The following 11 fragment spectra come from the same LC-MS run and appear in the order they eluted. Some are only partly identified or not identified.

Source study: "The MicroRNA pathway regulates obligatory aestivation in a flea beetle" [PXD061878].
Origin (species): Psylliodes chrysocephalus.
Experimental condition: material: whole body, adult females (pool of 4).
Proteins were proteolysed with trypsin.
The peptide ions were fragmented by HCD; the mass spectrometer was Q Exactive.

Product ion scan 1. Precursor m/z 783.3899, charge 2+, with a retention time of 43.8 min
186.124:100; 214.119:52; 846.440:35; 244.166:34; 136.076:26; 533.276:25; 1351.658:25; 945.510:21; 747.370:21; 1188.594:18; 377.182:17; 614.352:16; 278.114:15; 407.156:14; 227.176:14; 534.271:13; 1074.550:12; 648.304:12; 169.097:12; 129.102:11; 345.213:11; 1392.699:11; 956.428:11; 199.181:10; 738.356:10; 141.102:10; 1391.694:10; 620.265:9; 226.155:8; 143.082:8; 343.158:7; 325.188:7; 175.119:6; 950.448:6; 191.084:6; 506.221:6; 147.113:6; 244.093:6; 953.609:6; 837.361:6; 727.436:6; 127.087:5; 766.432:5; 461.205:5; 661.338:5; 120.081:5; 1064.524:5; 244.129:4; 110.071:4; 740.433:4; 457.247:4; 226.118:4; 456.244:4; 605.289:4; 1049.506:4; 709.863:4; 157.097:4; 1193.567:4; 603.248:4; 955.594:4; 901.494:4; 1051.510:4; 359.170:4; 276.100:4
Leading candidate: NVYNEVVVN[+0.9840]GMTPK as its M+1 isotope [90%]
Chemical formula: C68H109N17O23S
Intensity explained: 65%
Neutral mass: 1564.765 Da (M+1 peak)
Fragment ions:
* 147.113 = y1
* 244.166 = y2
* 345.213 = y3
* 533.276 = y5
* 648.304 = y6
* 747.370 = y7
* 846.440 = y8
* 945.510 = y9
* 1074.550 = y10
* 1188.594 = y11
* 1351.658 = y12
* 214.119 = b2
* 377.182 = b3
* 620.265 = b5
* 129.102 = y1-18
* 226.155 = y2-18
* 359.170 = b3-18
* 186.124 = a2
* 244.093 = internal NE
* 278.114 = internal YN
* 407.156 = internal YNE
* 506.221 = internal VYNE
* 136.076 = Imm-Y

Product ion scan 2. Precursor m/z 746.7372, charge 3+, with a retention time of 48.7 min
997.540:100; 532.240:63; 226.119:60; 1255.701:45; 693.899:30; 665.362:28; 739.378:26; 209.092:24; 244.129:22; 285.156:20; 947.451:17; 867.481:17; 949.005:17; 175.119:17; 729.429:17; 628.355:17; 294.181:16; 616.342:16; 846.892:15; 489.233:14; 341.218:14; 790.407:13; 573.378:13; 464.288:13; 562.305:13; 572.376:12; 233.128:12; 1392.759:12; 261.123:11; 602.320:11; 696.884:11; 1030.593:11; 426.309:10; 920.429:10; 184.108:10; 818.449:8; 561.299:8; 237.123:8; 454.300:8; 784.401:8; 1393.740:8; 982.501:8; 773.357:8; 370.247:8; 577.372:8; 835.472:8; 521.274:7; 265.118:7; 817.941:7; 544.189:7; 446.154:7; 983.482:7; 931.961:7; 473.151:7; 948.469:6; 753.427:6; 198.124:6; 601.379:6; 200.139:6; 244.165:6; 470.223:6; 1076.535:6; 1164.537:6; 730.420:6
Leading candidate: DKPYVEIHPQSTILGVGIDR as its M+1 isotope [99%]
Chemical formula: C100H161N27O31
Intensity explained: 49%
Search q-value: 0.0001
Neutral mass: 2237.190 Da (M+1 peak)
Fragment ions:
* 175.119 = y1
* 616.342 = y6
* 729.429 = y7
* 1030.593 = y10
* 1255.701 = y12
* 628.355 = y12(2+)
* 1392.759 = y13
* 696.884 = y13(2+)
* 753.427 = y14(2+)
* 817.941 = y15(2+)
* 867.481 = y16(2+)
* 949.005 = y17(2+)
* 997.540 = y18(2+)
* 665.362 = y18(3+)
* 244.129 = b2
* 982.501 = b8
* 226.119 = b2-18
* 489.233 = internal PYVE
* 602.320 = internal PYVEI
* 739.378 = internal PYVEIH
* 818.449 = y15(2+) isotope

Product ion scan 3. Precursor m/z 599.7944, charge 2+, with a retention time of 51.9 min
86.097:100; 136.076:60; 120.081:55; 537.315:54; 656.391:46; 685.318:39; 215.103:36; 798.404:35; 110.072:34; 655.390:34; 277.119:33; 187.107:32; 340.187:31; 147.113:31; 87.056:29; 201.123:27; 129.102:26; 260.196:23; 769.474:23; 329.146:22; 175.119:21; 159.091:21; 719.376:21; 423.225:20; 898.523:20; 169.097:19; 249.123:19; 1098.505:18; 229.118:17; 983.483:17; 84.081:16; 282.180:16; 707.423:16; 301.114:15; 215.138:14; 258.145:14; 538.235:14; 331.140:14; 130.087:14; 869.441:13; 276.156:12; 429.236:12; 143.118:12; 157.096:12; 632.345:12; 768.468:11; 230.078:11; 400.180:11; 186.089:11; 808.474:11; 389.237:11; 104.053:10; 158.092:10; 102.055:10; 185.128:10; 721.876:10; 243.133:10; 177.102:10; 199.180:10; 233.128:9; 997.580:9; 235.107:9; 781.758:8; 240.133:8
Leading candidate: VDNALFDFEK as its M+1 isotope [99%]
Chemical formula: C55H80N12O18
Intensity explained: 42%
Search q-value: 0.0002
Neutral mass: 1197.574 Da (M+1 peak)
Fragment ions:
* 147.113 = y1
* 276.156 = y2
* 423.225 = y3
* 685.318 = y5
* 798.404 = y6
* 869.441 = y7
* 983.483 = y8
* 1098.505 = y9
* 215.103 = b2
* 329.146 = b3
* 400.180 = b4
* 129.102 = y1-18
* 130.087 = y1-17
* 258.145 = y2-18
* 187.107 = a2
* 301.114 = internal DNA
* 84.081 = Imm-K-17
* 86.097 = Imm-L/I
* 87.056 = Imm-N
* 102.055 = Imm-E
* 120.081 = Imm-F

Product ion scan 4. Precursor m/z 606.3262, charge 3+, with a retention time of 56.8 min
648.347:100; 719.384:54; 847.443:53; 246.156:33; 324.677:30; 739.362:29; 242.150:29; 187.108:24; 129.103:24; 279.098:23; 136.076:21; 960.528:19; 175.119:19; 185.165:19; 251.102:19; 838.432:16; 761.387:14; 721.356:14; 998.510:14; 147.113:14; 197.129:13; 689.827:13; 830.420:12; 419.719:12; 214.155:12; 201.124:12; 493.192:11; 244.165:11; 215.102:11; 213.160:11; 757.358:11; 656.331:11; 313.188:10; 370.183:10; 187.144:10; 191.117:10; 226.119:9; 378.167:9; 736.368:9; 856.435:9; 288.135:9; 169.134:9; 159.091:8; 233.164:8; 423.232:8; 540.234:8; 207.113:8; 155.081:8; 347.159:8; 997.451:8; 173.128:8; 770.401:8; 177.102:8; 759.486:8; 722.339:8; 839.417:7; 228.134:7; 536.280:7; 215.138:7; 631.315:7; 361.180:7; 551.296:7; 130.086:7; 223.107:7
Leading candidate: QIAEDVTVLQAPQFTR as its M+1 isotope [99%]
Chemical formula: C80H130N22O26
Intensity explained: 55%
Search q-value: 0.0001
Neutral mass: 1815.957 Da (M+1 peak)
Fragment ions:
* 175.119 = y1
* 423.232 = y3
* 551.296 = y4
* 648.347 = y5
* 324.677 = y5(2+)
* 719.384 = y6
* 847.443 = y7
* 960.528 = y8
* 242.150 = b2
* 313.188 = b3
* 656.331 = b6
* 856.435 = b8
* 631.315 = y5-17
* 830.420 = y7-17
* 540.234 = b5-17
* 739.362 = b7-18
* 838.432 = b8-18
* 839.417 = b8-17
* 214.155 = a2
* 173.128 = internal VT-28
* 185.165 = internal VL-28
* 187.108 = internal DV-28
* 201.124 = internal VT
* 213.160 = internal VL
* 215.102 = internal DV
* 226.119 = internal PQ

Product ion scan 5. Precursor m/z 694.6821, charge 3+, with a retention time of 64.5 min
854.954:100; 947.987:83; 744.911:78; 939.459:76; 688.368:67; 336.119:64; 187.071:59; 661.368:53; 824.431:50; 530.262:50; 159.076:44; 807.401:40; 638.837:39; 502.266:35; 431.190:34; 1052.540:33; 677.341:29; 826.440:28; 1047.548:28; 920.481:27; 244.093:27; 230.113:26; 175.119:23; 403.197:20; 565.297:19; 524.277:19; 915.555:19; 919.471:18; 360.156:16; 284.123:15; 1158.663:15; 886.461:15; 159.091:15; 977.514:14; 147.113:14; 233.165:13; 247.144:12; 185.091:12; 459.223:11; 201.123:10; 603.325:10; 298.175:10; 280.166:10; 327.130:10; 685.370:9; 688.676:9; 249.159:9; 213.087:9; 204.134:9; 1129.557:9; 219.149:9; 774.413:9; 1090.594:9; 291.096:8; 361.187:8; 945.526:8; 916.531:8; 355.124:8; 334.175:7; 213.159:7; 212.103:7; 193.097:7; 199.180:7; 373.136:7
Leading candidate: GEGEGYLVFSRPWPSLMR as its M+1 isotope [99%]
Chemical formula: C95H141N25O26S
Intensity explained: 47%
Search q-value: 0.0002
Neutral mass: 2081.024 Da (M+1 peak)
Fragment ions:
* 175.119 = y1
* 603.325 = y5
* 886.461 = y7
* 565.297 = y9(2+)
* 638.837 = y10(2+)
* 688.368 = y11(2+)
* 744.911 = y12(2+)
* 826.440 = y13(2+)
* 854.954 = y14(2+)
* 919.471 = y15(2+)
* 947.987 = y16(2+)
* 187.071 = b2
* 244.093 = b3
* 373.136 = b4
* 355.124 = b4-18
* 159.076 = a2
* 688.676 = precursor-17(3+)
* 185.091 = internal PS
* 201.123 = internal SL
* 213.159 = internal LV
* 219.149 = internal VF-28
* 247.144 = internal VF
* 280.166 = internal PSL-18
* 298.175 = internal PSL
* 334.175 = internal GYL
* 159.091 = Imm-W

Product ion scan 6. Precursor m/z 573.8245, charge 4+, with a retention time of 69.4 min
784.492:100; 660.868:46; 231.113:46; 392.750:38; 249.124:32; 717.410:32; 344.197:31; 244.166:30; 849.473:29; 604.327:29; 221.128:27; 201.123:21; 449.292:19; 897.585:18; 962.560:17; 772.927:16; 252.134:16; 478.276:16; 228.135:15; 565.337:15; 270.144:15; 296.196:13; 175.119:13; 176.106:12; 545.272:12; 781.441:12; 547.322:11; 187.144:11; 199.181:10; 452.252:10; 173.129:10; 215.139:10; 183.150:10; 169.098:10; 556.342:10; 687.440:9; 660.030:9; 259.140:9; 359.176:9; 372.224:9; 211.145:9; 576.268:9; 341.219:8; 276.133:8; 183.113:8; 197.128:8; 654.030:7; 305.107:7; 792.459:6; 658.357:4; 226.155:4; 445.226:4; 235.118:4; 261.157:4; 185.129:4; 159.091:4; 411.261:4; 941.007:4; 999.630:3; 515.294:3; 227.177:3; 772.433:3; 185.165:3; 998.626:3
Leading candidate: VTIPATFQIINMLGWKPHPK as its M+1 isotope [99%]
Chemical formula: C109H171N27O25S
Intensity explained: 42%
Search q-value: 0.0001
Neutral mass: 2291.269 Da (M+1 peak)
Fragment ions:
* 244.166 = y2
* 478.276 = y4
* 792.459 = y6
* 849.473 = y7
* 962.560 = y8
* 604.327 = y10(2+)
* 660.868 = y11(2+)
* 717.410 = y12(2+)
* 781.441 = y13(2+)
* 941.007 = y16(2+)
* 660.030 = y17(3+)
* 201.123 = b2
* 411.261 = b4
* 226.155 = y2-18
* 772.927 = y13-17(2+)
* 183.113 = b2-18
* 296.196 = b3-18
* 565.337 = b6-18
* 173.129 = a2
* 252.134 = internal PAT-18
* 270.144 = internal PAT
* 341.219 = internal IIN
* 359.176 = internal INM
* 545.272 = internal PATFQ
* 658.357 = internal PATFQI
* 159.091 = Imm-W

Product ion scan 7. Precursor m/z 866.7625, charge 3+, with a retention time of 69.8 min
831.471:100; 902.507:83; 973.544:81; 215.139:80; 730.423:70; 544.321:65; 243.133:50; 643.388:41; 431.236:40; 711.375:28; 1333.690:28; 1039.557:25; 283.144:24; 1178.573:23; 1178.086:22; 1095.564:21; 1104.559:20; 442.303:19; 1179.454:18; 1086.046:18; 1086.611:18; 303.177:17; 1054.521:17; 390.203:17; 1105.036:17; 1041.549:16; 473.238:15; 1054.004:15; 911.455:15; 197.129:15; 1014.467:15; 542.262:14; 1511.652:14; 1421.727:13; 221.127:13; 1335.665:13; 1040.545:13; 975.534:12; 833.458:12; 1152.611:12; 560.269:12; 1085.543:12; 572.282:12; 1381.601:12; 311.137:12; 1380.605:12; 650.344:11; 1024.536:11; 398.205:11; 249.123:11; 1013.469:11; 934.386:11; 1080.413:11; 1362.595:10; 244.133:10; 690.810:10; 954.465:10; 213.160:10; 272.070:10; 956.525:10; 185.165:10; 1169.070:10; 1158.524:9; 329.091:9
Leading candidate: EIFTSLDDDKTDMLAATSVLQQR as its M+1 isotope [99%]
Chemical formula: C110H181N29O41S
Intensity explained: 62%
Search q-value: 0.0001
Neutral mass: 2597.266 Da (M+1 peak)
Fragment ions:
* 303.177 = y2
* 431.236 = y3
* 544.321 = y4
* 643.388 = y5
* 730.423 = y6
* 831.471 = y7
* 902.507 = y8
* 973.544 = y9
* 1086.611 = y10
* 1054.004 = y19(2+)
* 1104.559 = y20(2+)
* 1178.086 = y21(2+)
* 243.133 = b2
* 390.203 = b3
* 1380.605 = b12
* 690.810 = b12(2+)
* 1511.652 = b13
* 956.525 = y9-17
* 1169.070 = y21-18(2+)
* 473.238 = b4-18
* 560.269 = b5-18
* 1362.595 = b12-18
* 215.139 = a2
* 185.165 = internal VL-28
* 213.160 = internal VL
* 221.127 = internal FT-28
* 249.123 = internal FT
* 1381.601 = b12 isotope

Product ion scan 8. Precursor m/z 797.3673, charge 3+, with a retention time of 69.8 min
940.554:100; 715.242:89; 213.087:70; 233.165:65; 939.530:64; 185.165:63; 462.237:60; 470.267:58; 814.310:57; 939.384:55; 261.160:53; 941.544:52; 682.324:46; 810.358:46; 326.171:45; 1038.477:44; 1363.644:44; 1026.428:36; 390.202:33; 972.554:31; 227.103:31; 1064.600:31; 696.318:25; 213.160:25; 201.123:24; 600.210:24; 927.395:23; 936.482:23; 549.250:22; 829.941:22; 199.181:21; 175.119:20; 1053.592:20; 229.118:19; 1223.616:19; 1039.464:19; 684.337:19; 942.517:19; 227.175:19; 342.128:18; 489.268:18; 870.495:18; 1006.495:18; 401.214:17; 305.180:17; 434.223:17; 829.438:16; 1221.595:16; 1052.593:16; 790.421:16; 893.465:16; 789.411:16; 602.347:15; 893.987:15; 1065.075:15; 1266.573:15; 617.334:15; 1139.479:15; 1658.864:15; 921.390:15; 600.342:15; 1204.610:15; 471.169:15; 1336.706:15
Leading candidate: IVPEDEEDVPDLVENFDEASK as its M+1 isotope [99%]
Chemical formula: C103H157N23O42
Intensity explained: 31%
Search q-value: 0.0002
Neutral mass: 2389.080 Da (M+1 peak)
Fragment ions:
* 305.180 = y3
* 434.223 = y4
* 549.250 = y5
* 696.318 = y6
* 810.358 = y7
* 1038.477 = y9
* 1266.573 = y11
* 1363.644 = y12
* 682.324 = y12(2+)
* 213.160 = b2
* 927.395 = b8
* 921.390 = y8-18
* 185.165 = a2
* 326.171 = internal VPE
* 342.128 = internal PED
* 471.169 = internal PEDE
* 600.210 = internal PEDEE
* 715.242 = internal PEDEED

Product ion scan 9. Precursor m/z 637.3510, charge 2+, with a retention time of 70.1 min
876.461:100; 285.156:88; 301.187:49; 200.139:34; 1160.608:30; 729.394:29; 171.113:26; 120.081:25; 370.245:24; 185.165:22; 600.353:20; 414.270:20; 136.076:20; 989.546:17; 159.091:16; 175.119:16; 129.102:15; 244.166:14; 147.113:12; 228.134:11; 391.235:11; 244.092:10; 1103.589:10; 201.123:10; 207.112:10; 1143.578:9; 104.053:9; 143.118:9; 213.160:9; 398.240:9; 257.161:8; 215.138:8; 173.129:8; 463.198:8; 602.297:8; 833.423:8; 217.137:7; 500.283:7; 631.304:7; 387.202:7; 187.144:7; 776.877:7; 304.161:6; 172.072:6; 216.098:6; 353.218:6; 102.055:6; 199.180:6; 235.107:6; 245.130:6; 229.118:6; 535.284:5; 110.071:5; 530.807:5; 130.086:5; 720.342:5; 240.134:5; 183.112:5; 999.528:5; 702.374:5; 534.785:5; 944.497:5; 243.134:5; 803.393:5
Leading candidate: IGNIFEWIGPK [99%]
Chemical formula: C62H92N14O15
Intensity explained: 68%
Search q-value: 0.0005
Neutral mass: 1272.687 Da
Specificity: one end was not made by the enzyme
Fragment ions:
* 147.113 = y1
* 244.166 = y2
* 301.187 = y3
* 414.270 = y4
* 600.353 = y5
* 729.394 = y6
* 876.461 = y7
* 989.546 = y8
* 1103.589 = y9
* 1160.608 = y10
* 171.113 = b2
* 285.156 = b3
* 398.240 = b4
* 129.102 = y1-18
* 130.086 = y1-17
* 1143.578 = y10-17
* 143.118 = a2
* 257.161 = a3
* 370.245 = a4
* 172.072 = internal GN
* 200.139 = internal NI-28
* 228.134 = internal NI
* 463.198 = internal FEW
* 102.055 = Imm-E
* 120.081 = Imm-F
* 159.091 = Imm-W

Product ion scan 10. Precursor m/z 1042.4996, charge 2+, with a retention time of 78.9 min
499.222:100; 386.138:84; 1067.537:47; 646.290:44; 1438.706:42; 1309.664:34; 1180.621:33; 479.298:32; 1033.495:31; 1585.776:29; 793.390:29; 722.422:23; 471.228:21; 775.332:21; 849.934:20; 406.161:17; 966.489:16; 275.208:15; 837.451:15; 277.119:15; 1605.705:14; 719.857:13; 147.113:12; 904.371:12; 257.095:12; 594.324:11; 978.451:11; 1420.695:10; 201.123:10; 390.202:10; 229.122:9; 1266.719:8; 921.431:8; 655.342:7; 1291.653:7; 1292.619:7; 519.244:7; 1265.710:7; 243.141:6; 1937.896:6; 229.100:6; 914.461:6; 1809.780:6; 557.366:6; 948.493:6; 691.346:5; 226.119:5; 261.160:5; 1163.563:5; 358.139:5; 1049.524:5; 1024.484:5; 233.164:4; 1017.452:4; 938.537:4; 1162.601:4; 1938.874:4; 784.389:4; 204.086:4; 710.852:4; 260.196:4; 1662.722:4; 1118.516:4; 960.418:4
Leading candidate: C[+39.9949]LELFEELTEDKDGFKK [75%]
Neutral mass: 2082.985 Da
Fragment ions:
* 147.113 = y1
* 275.208 = y2
* 479.298 = y4
* 594.324 = y5
* 722.422 = y6
* 837.451 = y7
* 966.489 = y8
* 1067.537 = y9
* 1180.621 = y10
* 1309.664 = y11
* 655.342 = y11(2+)
* 1438.706 = y12
* 719.857 = y12(2+)
* 1585.776 = y13
* 793.390 = y13(2+)
* 849.934 = y14(2+)
* 914.461 = y15(2+)
* 257.095 = b2
* 386.138 = b3
* 499.222 = b4
* 646.290 = b5
* 775.332 = b6
* 904.371 = b7
* 1017.452 = b8
* 1118.516 = b9
* 1605.705 = b13
* 1662.722 = b14
* 1809.780 = b15
* 1937.896 = b16
* 1049.524 = y9-18
* 1162.601 = y10-18
* 1291.653 = y11-18
* 1420.695 = y12-18
* 710.852 = y12-18(2+)
* 784.389 = y13-18(2+)
* 229.100 = a2
* 471.228 = a4
* 1033.495 = precursor-18(2+)
* 233.164 = internal LF-28
* 261.160 = internal LF
* 277.119 = internal FE
* 390.202 = internal ELF
* 406.161 = internal FEE
* 519.244 = internal ELFE

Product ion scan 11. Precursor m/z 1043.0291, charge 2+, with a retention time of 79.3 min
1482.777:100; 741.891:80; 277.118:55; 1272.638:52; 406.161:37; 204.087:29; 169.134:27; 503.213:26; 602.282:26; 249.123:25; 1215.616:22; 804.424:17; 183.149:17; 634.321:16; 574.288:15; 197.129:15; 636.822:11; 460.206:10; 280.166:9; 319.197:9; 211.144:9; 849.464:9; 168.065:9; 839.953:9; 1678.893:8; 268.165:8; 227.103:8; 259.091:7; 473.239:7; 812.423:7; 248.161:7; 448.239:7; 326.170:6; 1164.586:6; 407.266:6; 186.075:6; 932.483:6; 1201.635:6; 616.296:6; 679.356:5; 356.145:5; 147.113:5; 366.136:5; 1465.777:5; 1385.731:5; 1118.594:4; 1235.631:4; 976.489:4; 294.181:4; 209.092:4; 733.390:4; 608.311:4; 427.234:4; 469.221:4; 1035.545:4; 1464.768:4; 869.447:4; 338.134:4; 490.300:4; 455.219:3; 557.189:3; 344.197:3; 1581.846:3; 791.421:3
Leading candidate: FEEPVPIGPWQGIWEATK as its M+1 isotope [99%]
Chemical formula: C100H142N22O27
Intensity explained: 83%
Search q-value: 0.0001
Neutral mass: 2084.044 Da (M+1 peak)
Fragment ions:
* 147.113 = y1
* 248.161 = y2
* 319.197 = y3
* 448.239 = y4
* 634.321 = y5
* 804.424 = y7
* 932.483 = y8
* 1215.616 = y10
* 608.311 = y10(2+)
* 1272.638 = y11
* 636.822 = y11(2+)
* 1385.731 = y12
* 1482.777 = y13
* 741.891 = y13(2+)
* 1581.846 = y14
* 791.421 = y14(2+)
* 1678.893 = y15
* 839.953 = y15(2+)
* 277.118 = b2
* 406.161 = b3
* 503.213 = b4
* 602.282 = b5
* 812.423 = b7
* 869.447 = b8
* 1464.768 = y13-18
* 249.123 = a2
* 574.288 = a5
* 169.134 = internal PV-28
* 183.149 = internal PI-28
* 197.129 = internal PV
* 209.092 = internal EP-18
* 211.144 = internal PI
* 227.103 = internal EP
* 259.091 = internal EE
* 268.165 = internal PIG
* 294.181 = internal PVP
* 326.170 = internal EPV
* 338.134 = internal EEP-18
* 356.145 = internal EEP
* 407.266 = internal PVPI
* 469.221 = internal GPWQ
* 679.356 = internal PIGPWQ
* 1465.777 = y13-18 isotope